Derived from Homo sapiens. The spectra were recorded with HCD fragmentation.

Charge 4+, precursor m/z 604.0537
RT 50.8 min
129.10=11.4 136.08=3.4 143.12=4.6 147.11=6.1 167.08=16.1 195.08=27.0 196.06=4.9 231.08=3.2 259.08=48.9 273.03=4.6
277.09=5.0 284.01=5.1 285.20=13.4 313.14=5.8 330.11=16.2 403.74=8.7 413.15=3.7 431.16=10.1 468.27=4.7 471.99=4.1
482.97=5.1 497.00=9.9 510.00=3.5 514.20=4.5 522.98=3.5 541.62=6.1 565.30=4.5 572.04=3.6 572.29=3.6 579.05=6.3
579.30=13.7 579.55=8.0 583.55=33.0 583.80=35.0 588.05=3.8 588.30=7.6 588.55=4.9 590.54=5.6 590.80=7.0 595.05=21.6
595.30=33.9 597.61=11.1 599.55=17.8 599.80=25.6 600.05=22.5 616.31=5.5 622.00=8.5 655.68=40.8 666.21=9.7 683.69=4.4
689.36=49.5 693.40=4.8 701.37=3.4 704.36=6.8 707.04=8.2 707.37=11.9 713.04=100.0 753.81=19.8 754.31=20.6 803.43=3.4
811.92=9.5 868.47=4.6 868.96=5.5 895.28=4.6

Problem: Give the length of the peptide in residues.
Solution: A total of 21 residues.

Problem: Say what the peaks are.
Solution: 129.10 y1-H2O, 147.11 y1, 259.08 b2-H2O, 277.09 b2, 330.11 b3-H2O, 403.74 y7++, 431.16 b4-H2O, 468.27 y8++, 541.62 y14+++, 565.30 y5, 588.05 parent-CH4SO++++, 588.30 parent-CH4SO++++ isotope, 588.55 parent-CH4SO++++ 2nd isotope, 599.55 parent-H2O++++, 599.80 parent-NH3++++, 600.05 parent-NH3++++ isotope, 622.00 y16+++, 655.68 y17+++, 689.36 y18+++, 693.40 y6, 704.36 y12++, 713.04 y19+++, 811.92 y14++, 868.47 y15++, 868.96 y15++ isotope

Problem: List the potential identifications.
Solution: EM[Oxidation]ATTQISKDELDELKEAFAK
ID confidence: very high, 99%